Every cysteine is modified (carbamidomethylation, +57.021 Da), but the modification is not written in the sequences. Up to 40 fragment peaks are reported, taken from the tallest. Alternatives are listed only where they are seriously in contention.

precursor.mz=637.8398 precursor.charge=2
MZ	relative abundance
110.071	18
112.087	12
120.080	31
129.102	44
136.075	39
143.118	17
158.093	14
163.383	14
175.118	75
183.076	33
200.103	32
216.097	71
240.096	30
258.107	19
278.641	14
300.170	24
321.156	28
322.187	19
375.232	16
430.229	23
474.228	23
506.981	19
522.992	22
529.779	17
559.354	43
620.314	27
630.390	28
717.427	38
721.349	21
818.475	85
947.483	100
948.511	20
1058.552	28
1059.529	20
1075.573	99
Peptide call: AQQETSAALLSR
P(correct): 99%
Mods: none
Elemental formula: C52H91N17O20
Mass error: +1.9 ppm
Backbone bonds with an ion: 7 of 11
Peak annotations: 1075.573 y10 | 818.475 y8 | 175.118 y1 | 559.354 y5 | 717.427 y7 | 183.076 b2-NH3 | 200.103 b2 | 240.096 int QE-H2O | 1058.552 y10-NH3 | 630.390 y6 | 300.170 a3 | 258.107 int QE | 529.779 y10-NH3^2 | 375.232 y3 | 158.093 y1-NH3 | 112.087 imm. R-NH3

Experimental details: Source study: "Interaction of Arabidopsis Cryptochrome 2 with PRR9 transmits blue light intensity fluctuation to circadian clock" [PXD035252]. Taxonomy: Arabidopsis thaliana. Sample conditions: genotype: PRR9:PRR9-GFP transgenic; material: seedlings; treatment: blue light 40 µmol m-2 s-1; time: 5 h blue light from ZT0 (ZT5); medium: MS medium with 3% sucrose; extract: GFP-Trap immunoprecipitation of PRR9-GFP, on-bead trypsin digest. The proteins had been digested by trypsin. Spectra were acquired by HCD fragmentation; the instrument was Orbitrap Fusion Lumos.